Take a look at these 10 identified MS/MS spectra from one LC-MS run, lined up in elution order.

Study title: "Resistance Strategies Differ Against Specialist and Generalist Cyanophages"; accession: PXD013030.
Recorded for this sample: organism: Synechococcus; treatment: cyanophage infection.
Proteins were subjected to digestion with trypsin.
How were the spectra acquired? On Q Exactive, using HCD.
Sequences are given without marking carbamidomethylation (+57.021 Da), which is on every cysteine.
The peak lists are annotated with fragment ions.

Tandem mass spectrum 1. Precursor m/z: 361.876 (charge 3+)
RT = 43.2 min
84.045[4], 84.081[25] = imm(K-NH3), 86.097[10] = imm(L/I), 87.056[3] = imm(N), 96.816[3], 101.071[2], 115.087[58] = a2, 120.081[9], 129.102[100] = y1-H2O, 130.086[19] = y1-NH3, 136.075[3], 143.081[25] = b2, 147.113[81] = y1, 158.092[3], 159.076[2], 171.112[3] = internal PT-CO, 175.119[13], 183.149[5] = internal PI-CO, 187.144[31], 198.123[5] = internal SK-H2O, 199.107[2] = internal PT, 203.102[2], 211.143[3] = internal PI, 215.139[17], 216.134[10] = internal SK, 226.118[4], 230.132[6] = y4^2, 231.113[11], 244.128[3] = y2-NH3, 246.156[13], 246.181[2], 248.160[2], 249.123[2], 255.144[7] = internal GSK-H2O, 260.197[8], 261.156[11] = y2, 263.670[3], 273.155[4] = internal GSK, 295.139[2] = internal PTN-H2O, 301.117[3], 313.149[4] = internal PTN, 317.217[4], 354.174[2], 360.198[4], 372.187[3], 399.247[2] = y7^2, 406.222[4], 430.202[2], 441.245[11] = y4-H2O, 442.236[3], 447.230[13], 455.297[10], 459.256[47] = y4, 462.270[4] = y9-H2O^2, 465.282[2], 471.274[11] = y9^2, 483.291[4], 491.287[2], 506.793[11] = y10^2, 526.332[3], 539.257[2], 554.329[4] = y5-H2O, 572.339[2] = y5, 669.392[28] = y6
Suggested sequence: AAGSKPIPTNK 99%
Theoretical neutral mass: 1082.6084 Da
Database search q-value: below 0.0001

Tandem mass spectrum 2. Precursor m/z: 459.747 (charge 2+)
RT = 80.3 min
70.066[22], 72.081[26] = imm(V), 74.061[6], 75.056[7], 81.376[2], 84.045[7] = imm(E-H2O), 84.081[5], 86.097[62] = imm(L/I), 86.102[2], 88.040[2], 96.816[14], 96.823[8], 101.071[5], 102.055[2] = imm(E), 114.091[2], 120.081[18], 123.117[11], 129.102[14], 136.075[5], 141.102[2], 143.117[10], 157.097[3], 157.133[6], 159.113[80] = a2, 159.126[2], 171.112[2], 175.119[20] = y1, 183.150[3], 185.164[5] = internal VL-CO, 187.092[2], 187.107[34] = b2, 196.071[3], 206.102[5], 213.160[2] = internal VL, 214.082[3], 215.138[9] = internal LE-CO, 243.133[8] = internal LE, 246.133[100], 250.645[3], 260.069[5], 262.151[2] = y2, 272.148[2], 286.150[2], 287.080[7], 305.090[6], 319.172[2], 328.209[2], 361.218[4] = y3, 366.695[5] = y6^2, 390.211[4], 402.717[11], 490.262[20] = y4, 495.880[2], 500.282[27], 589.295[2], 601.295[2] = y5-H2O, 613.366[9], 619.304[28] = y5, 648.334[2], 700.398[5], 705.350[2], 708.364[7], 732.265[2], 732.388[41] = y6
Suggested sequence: SVLEEVSR 99%
Theoretical neutral mass: 917.4818 Da
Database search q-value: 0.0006

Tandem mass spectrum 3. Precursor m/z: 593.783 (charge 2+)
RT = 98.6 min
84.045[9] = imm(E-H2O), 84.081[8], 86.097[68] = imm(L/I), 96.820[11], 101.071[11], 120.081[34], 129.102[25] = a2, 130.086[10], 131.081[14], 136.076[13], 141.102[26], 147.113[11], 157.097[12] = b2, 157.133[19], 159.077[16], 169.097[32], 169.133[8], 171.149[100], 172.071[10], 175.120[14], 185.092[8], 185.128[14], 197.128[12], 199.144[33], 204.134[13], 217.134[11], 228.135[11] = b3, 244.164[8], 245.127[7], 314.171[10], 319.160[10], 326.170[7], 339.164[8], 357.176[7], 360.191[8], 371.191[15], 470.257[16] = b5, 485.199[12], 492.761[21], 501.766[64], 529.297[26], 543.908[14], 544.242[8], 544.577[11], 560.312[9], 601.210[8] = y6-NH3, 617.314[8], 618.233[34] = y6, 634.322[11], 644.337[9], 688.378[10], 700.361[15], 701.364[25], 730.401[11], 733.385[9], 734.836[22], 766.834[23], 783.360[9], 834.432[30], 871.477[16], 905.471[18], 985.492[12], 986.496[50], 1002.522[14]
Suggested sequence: VGALEVPASNDD 90%
Theoretical neutral mass: 1185.5513 Da
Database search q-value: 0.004

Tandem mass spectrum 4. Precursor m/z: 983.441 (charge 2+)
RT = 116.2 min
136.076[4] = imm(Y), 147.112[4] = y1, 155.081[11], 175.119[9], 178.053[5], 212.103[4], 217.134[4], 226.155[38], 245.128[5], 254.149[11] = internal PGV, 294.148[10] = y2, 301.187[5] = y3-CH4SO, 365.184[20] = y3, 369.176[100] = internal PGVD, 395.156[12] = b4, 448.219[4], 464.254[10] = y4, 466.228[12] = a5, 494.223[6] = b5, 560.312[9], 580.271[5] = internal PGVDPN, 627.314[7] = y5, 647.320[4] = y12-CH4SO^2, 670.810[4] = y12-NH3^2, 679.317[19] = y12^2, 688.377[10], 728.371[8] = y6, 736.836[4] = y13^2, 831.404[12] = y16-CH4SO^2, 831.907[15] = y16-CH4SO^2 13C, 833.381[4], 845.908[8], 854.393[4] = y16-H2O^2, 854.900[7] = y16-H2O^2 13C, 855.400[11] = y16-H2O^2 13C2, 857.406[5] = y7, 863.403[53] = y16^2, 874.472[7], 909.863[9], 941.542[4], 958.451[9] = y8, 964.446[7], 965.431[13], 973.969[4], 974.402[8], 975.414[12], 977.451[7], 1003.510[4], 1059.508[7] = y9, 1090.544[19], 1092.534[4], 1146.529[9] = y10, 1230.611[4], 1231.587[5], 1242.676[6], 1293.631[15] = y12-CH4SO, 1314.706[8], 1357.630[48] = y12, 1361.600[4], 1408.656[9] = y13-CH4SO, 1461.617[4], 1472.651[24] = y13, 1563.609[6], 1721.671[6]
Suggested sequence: [-17.0265]-QEPGVDPNSTTETYVAM[+15.9949]K 99%
Theoretical neutral mass: 1964.8673 Da
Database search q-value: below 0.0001

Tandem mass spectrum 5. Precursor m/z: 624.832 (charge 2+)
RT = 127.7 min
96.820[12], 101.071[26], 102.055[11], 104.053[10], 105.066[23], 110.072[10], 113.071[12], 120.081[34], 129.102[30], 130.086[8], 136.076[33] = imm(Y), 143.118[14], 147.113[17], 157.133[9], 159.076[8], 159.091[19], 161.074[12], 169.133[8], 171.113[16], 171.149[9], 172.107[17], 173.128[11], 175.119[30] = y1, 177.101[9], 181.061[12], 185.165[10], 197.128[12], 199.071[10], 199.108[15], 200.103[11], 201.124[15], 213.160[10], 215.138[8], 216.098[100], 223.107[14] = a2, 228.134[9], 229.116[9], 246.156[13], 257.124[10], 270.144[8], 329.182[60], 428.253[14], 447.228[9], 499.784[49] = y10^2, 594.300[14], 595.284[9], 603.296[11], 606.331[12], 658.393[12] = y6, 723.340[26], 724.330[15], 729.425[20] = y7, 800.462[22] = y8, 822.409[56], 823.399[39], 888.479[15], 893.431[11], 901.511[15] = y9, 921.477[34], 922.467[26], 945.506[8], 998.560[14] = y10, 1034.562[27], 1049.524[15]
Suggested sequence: YSPTAAADLALR 99%
Theoretical neutral mass: 1247.6510 Da
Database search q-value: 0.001

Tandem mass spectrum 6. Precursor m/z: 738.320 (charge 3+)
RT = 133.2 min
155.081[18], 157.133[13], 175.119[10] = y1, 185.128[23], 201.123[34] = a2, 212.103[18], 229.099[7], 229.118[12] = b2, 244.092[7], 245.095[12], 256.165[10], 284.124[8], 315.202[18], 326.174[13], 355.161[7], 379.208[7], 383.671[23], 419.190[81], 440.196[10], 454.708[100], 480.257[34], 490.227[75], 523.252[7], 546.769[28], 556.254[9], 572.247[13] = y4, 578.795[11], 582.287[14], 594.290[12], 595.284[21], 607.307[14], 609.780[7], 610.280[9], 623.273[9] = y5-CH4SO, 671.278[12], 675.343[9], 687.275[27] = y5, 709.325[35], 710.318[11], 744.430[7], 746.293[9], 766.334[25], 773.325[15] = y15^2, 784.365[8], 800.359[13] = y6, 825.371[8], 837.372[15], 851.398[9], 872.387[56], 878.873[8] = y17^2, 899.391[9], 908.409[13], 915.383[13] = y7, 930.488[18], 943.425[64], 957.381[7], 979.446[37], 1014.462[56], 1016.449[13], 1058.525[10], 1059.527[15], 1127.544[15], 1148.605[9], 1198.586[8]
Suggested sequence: DLPMPNPGGGSSSTDIDYM[+15.9949]SR 90%
Theoretical neutral mass: 2211.9412 Da
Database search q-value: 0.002

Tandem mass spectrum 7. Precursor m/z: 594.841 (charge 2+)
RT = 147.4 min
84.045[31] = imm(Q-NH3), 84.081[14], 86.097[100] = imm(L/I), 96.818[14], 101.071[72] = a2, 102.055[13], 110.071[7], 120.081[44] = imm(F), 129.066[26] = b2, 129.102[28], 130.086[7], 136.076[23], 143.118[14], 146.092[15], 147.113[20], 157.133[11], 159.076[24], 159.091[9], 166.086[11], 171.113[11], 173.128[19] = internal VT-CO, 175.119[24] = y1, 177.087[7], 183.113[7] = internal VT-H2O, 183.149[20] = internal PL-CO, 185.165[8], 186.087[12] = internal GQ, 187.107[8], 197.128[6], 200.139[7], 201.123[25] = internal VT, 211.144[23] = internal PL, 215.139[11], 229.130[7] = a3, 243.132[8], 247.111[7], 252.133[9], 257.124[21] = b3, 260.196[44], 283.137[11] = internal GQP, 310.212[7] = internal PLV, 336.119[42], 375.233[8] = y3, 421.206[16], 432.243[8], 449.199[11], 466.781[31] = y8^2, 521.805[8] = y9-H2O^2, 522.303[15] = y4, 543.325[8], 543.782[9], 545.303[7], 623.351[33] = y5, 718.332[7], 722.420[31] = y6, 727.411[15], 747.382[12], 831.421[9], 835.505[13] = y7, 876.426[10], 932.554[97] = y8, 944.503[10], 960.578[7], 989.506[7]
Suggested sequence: AGQPLVTFISR 99%
Theoretical neutral mass: 1187.6663 Da
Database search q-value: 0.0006

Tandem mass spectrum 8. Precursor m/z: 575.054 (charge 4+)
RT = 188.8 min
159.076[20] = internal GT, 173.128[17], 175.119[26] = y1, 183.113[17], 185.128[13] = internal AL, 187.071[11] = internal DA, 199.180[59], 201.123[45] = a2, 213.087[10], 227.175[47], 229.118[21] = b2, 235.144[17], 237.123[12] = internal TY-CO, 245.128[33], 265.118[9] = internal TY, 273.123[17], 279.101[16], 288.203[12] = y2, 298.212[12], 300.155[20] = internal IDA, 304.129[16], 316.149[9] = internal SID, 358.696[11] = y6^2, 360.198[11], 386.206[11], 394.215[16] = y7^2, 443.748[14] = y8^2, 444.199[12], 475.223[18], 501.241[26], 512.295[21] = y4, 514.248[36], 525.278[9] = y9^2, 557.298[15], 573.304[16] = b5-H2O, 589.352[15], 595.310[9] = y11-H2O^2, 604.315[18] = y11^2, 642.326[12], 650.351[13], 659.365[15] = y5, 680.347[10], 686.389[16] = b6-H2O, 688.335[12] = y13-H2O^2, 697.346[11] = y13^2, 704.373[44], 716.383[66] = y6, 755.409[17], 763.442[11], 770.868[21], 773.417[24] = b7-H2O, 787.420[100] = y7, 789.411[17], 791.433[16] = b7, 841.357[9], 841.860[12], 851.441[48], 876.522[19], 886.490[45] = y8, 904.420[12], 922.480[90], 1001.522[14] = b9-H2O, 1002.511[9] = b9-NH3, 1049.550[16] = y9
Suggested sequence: EVYKALSIDAGTYVAGFSHLR 99%
Theoretical neutral mass: 2296.1852 Da
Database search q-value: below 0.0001
Another precursor seems to contribute: LLAFDAVMLR (2+, m/z 574.83): 227.175 -> b2 | 298.212 -> b3 | 589.352 -> y5 | 704.373 -> y6 | 851.441 -> y7 | 922.480 -> y8

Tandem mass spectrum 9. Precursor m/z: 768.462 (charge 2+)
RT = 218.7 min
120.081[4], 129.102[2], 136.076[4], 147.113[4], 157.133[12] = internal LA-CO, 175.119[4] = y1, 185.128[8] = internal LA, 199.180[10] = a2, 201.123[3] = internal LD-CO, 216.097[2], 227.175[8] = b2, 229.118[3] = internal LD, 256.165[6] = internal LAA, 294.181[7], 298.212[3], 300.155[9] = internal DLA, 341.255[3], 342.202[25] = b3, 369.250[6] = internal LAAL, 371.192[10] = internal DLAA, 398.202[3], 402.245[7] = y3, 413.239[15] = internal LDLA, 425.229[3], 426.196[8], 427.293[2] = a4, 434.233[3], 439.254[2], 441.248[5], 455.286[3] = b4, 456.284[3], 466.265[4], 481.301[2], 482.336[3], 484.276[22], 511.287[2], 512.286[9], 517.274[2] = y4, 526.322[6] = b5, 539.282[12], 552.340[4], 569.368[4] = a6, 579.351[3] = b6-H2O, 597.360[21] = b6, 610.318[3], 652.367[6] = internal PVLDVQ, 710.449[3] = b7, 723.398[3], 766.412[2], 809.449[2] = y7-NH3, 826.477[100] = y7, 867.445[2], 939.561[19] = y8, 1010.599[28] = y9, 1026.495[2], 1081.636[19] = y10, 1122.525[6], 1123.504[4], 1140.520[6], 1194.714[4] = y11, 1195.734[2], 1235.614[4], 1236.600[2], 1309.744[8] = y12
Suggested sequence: ILDLAALPVLDVQR 99%
Theoretical neutral mass: 1534.9083 Da
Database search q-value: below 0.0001

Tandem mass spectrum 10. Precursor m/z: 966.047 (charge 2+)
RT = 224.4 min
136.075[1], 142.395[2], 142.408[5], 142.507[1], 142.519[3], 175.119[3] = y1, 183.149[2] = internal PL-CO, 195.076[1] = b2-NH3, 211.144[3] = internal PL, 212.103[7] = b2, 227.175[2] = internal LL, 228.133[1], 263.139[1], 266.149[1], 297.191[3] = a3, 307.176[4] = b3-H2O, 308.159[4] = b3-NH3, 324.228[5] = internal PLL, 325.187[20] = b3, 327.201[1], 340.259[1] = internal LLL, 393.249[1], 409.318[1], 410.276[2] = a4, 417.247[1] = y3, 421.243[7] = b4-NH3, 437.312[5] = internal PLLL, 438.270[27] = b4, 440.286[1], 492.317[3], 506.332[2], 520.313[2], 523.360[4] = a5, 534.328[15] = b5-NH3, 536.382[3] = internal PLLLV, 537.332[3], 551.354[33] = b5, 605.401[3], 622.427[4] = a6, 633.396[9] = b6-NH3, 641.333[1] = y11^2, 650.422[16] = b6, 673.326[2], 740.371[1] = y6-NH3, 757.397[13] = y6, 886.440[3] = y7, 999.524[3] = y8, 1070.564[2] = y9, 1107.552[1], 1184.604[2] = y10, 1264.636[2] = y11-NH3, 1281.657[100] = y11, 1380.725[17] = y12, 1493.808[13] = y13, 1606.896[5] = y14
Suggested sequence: NPLLLVPNAIEPGWLER 90%
Theoretical neutral mass: 1930.0676 Da
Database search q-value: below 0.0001